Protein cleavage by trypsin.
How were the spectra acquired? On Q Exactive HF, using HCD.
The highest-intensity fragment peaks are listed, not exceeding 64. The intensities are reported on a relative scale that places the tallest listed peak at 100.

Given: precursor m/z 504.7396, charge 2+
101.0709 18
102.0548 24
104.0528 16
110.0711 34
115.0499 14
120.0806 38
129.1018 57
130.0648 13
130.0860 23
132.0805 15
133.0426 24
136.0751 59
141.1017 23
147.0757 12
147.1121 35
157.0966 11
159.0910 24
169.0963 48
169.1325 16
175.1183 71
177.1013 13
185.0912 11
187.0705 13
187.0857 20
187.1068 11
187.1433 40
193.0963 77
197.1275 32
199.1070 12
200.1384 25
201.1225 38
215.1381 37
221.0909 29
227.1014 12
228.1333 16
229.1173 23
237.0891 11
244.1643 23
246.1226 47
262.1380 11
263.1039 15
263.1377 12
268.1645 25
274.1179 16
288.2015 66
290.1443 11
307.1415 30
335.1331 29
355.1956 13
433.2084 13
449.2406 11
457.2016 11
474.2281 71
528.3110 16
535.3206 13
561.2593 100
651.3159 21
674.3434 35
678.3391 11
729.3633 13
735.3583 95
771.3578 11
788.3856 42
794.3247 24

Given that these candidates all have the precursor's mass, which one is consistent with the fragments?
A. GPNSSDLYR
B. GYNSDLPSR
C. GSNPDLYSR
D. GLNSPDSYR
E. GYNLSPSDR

GYNLSPSDR (E).

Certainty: 99%
Ion assignments: {"175.1183": "y(1)", "290.1443": "y(2)", "474.2281": "y(4)", "561.2593": "y(5)", "674.3434": "y(6)", "788.3856": "y(7)", "221.0909": "b(2)", "335.1331": "b(3)", "457.2016": "y(4)-NH3", "771.3578": "y(7)-NH3", "193.0963": "a(2)", "307.1415": "a(3)", "136.0751": "immonium Y"}